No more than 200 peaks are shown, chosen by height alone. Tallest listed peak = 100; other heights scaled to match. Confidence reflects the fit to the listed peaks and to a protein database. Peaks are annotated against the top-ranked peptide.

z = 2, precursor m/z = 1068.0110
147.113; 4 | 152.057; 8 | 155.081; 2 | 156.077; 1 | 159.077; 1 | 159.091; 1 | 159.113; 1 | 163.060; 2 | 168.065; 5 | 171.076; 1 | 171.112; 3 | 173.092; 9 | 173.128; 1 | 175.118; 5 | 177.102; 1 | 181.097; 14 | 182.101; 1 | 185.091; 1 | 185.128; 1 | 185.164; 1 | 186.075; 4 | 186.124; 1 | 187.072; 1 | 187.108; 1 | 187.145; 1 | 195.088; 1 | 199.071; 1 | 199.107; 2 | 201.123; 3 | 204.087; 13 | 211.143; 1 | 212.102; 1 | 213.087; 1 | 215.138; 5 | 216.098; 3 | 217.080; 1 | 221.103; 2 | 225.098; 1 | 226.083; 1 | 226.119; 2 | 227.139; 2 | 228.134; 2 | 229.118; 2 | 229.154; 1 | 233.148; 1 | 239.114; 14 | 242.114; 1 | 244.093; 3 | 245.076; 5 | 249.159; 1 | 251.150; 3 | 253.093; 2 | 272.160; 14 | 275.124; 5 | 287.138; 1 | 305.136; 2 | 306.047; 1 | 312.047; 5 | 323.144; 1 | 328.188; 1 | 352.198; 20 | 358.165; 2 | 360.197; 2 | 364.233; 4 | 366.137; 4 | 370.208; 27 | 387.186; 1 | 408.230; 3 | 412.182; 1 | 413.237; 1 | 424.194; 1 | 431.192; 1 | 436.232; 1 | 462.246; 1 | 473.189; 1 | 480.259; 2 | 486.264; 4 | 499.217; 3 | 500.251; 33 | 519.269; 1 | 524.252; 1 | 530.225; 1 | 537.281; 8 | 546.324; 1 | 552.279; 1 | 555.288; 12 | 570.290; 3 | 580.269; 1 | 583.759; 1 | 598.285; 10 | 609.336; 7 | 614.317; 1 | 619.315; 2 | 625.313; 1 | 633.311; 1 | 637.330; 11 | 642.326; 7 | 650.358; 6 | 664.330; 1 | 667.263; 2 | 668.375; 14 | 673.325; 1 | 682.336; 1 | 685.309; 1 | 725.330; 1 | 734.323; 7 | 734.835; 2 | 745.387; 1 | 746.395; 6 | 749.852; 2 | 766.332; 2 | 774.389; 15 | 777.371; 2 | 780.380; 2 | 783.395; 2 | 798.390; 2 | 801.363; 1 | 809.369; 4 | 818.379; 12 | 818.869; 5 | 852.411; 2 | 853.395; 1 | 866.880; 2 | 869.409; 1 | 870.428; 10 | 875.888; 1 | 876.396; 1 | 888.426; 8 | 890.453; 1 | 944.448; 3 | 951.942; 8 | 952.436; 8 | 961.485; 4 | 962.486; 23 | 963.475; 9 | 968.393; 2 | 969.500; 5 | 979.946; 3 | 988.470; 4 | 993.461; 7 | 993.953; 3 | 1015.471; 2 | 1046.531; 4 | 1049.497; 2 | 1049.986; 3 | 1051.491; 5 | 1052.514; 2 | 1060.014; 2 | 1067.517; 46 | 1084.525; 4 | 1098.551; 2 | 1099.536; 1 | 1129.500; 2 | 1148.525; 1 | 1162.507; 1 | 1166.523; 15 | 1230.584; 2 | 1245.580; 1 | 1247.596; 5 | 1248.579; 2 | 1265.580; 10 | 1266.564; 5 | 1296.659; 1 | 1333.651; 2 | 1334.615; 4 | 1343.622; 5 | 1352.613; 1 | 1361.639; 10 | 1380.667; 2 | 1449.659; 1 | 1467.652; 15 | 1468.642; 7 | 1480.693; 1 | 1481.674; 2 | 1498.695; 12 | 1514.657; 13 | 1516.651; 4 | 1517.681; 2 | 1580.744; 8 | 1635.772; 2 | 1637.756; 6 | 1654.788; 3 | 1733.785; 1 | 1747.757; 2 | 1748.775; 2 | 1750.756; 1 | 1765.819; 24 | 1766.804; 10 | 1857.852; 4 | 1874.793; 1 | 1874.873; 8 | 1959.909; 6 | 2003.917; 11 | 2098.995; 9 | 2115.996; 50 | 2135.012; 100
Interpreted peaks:
233.148	y2 +TL
370.208	y3 +H
555.288	y5 +GQ
668.375	y6 +L
783.395	y7 +D
870.428	y8 +S
969.500	y9 +V
1084.525	y10 +D
1247.596	y11 +Y
1361.639	y12 +N
1498.695	y13 +H
749.852	y13(2+)
1635.772	y14 +H
818.379	y14(2+)
1750.756	y15 +D
875.888	y15(2+)
173.092	b2 +TA
272.160	b3 +V
637.330	b6 +IDH
774.389	b7 +H
888.426	b8 +N
1051.491	b9 +Y
1166.523	b10 +D
583.759	b10(2+)
1265.580	b11 +V
1352.613	b12 +S
1467.652	b13 +D
734.323	b13(2+)
1580.744	b14 +L
1637.756	b15 +G
1765.819	b16 +Q
951.942	b17(2+) +H
2003.917	b18 +T
215.138	y2-18
352.198	y3-18
480.259	y4-18
537.281	y5-18
650.358	y6-18
852.411	y8-18
853.395	y8-17
1343.622	y12-18
1480.693	y13-18
1481.674	y13-17
809.369	y14-18(2+)
866.880	y15-18(2+)
155.081	b2-18
619.315	b6-18
1148.525	b10-18
1248.579	b11-17
1334.615	b12-18
1449.659	b13-18
725.330	b13-18(2+)
993.461	b18-18(2+)
609.336	a6
746.395	a7
2135.012	parent
159.113	internal VS-28
171.112	internal AV
187.108	internal VS
201.123	internal ID-28
221.103	internal HT-18
225.098	internal DH-28
229.118	internal ID
239.114	internal HT
253.093	internal DH
275.124	internal HH
323.144	internal GQH
328.188	internal VID
424.194	internal GQHT
436.232	internal LGQH
876.396	y15(2+) isotope
952.436	b17(2+) isotope
Suggested sequence: TAVIDHHNYDVSDLGQHTL
Estimated confidence: 99%
Other contenders: none
Modified residues: none
Theoretical neutral mass: 2134.0079 Da
Share of listed intensity explained: 53%
Bond coverage: 17 of 18
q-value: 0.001
From protein: Dolichyl-diphosphooligosaccharide--protein glycosyltransferase 48 kDa subunit (Ddost, O54734)
Protein positions: 139-157
Species: Mus musculus
Specificity: one end was not made by the enzyme
Residues the ladder does not order: T1-A2

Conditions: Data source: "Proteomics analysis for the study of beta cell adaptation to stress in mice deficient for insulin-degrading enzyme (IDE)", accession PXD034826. The sample under study is from Mus musculus. Experimental condition: strain: NOD; material: pancreatic islets. Proteins were proteolysed with trypsin. These spectra were measured on timsTOF. The software merged each recognised isotope cluster into one peak at charge 1.